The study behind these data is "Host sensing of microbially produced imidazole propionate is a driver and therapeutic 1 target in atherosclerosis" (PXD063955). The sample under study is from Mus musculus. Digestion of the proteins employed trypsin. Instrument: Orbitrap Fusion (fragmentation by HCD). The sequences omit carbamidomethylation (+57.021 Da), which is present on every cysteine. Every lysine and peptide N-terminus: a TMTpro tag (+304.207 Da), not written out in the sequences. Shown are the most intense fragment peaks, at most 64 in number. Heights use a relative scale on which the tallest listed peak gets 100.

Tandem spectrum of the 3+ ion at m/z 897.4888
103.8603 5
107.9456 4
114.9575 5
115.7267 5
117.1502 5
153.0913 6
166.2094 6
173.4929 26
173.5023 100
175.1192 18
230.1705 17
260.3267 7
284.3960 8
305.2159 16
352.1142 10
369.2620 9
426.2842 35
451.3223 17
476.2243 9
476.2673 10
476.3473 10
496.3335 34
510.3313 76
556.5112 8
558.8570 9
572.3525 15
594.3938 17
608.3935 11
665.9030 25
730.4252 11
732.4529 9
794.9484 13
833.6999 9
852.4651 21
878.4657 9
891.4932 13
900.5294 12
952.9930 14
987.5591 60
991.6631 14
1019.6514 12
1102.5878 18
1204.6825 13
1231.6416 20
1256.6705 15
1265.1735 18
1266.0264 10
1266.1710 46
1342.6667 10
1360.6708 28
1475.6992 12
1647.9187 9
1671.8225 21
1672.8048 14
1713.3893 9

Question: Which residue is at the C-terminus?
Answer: R, arginine.

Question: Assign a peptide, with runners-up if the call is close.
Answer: KGGPAPVDEEDSGGLTVQGLR
How sure: very strong, 99%
Other possibilities: none close

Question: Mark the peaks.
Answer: y1 = 175.12, y5 = 572.35, y9 = 900.53, y10 = 987.56, y11 = 1102.59, y12 = 1231.64, y13 = 1360.67, y14 = 1475.70, y16 = 1671.82, b1 2+ = 369.26, b3 2+ = 426.28, b5 = 1019.65, b5 2+ = 510.33, b6 2+ = 558.86, b7 2+ = 608.39, b8 2+ = 665.90, b9 2+ = 730.43, b10 2+ = 794.95, b11 2+ = 852.47, b14 2+ = 952.99, y13-H2O = 1342.67, a5 = 991.66, p-H2O 3+ = 891.49, cleaved tag = 305.22

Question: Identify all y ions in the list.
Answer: y1, y5, y9, y10, y11, y12, y13, y14 and y16.

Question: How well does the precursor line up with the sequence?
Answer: The calculated m/z comes out at 897.4917, for an error of -3.2 ppm.

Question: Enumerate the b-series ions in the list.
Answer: b1, b3, b5, b6, b7, b8, b9, b10, b11 and b14.

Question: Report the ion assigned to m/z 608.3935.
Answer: The peak at m/z 608.3935 belongs to b7 2+, i.e. the first 7 residues (KGGPAPV), charge 2+.